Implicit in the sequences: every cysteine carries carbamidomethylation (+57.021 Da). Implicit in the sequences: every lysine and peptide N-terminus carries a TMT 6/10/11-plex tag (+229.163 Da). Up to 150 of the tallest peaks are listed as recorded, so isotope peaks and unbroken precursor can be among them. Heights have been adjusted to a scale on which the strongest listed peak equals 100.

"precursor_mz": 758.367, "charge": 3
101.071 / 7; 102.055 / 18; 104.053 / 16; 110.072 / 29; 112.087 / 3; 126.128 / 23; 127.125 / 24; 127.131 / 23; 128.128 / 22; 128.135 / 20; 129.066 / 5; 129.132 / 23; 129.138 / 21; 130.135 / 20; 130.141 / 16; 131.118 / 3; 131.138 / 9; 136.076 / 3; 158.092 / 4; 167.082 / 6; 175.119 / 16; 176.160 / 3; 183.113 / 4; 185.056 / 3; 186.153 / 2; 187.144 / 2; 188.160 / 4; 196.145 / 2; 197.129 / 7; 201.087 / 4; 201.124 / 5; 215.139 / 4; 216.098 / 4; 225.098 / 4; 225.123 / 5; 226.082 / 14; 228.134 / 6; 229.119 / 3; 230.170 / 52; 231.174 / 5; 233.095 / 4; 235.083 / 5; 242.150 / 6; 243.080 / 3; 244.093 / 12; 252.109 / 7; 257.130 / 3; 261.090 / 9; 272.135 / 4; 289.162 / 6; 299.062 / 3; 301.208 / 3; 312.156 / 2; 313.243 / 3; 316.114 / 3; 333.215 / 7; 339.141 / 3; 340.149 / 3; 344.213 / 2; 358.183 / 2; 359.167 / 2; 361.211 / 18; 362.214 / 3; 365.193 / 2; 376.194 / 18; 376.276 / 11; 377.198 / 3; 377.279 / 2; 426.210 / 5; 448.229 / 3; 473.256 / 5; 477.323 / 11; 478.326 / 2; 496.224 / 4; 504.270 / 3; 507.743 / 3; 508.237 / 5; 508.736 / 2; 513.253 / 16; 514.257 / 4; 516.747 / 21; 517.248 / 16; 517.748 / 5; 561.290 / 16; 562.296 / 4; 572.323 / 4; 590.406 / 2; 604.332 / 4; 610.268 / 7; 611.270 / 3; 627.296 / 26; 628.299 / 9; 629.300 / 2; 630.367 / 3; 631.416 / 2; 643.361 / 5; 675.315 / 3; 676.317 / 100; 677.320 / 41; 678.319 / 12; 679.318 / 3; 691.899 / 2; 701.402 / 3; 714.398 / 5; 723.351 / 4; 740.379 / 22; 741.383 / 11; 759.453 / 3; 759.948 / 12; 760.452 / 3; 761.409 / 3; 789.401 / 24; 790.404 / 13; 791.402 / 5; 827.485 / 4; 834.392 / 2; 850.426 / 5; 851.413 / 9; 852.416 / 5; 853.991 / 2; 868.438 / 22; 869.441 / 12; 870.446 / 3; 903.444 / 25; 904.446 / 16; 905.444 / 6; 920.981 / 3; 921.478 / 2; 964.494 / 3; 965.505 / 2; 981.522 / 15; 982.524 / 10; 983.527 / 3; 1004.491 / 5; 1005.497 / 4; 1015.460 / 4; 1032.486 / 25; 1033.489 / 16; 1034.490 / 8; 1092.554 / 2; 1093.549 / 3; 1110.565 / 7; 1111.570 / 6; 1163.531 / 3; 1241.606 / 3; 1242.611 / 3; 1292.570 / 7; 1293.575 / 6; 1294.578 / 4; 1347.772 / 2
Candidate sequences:
1) ME(+14.02)GDLNEMEIQLNHSNR - 0.90
Cleavages seen: 16 of 16 | Order not fixed by the main ion series: none
Peaks accounted for: {"101.071": "immonium Q", "102.055": "immonium E", "104.053": "immonium M", "110.072": "immonium H", "112.087": "immonium R-17", "126.128": "tag reporter", "127.125": "tag reporter", "127.131": "tag reporter", "128.128": "tag reporter", "128.135": "tag reporter", "129.132": "tag reporter", "129.138": "tag reporter", "130.135": "tag reporter", "130.141": "tag reporter", "131.138": "tag reporter", "158.092": "y1-17", "175.119": "y1", "201.087": "int. E(+14.02)G", "201.124": "int. DL-28", "216.098": "int. NE-28", "225.098": "int. HS", "226.082": "int. NE-18", "228.134": "int. LN", "229.119": "int. DL", "230.170": "tag ion", "231.174": "tag ion M+1", "233.095": "int. EM-28", "242.150": "int. IQ", "243.080": "int. EM-18", "244.093": "int. NE", "252.109": "int. NH", "257.130": "y4^2", "261.090": "int. EM", "272.135": "y2-17", "289.162": "y2", "316.114": "int. E(+14.02)GD", "333.215": "a1", "339.141": "int. NHS", "358.183": "y3-18", "359.167": "y3-17", "361.211": "b1", "362.214": "b1 M+1", "365.193": "int. LNH", "376.194": "y3", "377.198": "y3 M+1", "426.210": "y7-17^2", "496.224": "y4-17", "504.270": "b2", "513.253": "y4", "514.257": "y4 M+1", "561.290": "b3", "562.296": "b3 M+1", "610.268": "y5-17", "611.270": "y5-17 M+1", "627.296": "y5", "628.299": "y5 M+1", "629.300": "y5 M+2", "676.317": "b4", "677.320": "b4 M+1", "678.319": "b4 M+2", "679.318": "b4 M+3", "723.351": "y6-17", "740.379": "y6", "741.383": "y6 M+1", "761.409": "a5", "789.401": "b5", "790.404": "b5 M+1", "791.402": "b5 M+2", "850.426": "y7-18", "851.413": "y7-17", "852.416": "y7-17 M+1", "868.438": "y7", "869.441": "y7 M+1", "870.446": "y7 M+2", "903.444": "b6", "904.446": "b6 M+1", "905.444": "b6 M+2", "964.494": "y8-17", "965.505": "y8-17 M+1", "981.522": "y8", "982.524": "y8 M+1", "983.527": "y8 M+2", "1004.491": "a7", "1005.497": "a7 M+1", "1015.460": "b7-17", "1032.486": "b7", "1033.489": "b7 M+1", "1034.490": "b7 M+2", "1092.554": "y9-18", "1093.549": "y9-18 M+1", "1110.565": "y9", "1111.570": "y9 M+1", "1163.531": "b8", "1241.606": "y10", "1242.611": "y10 M+1", "1292.570": "b9", "1293.575": "b9 M+1", "1294.578": "b9 M+2"}

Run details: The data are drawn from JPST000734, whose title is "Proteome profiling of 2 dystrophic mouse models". Source species: Mus musculus. Sample conditions: strain: C57BL/6 background; material: tibialis anterior muscle; health: mixed: healthy and Duchenne muscular dystrophy models; multiplexed genotypes: wild type, mdx, mdx52 (3 mice each); fraction: IEF fraction 64. Proteins were subjected to digestion with trypsin. Spectra from Q Exactive, fragmentation method HCD.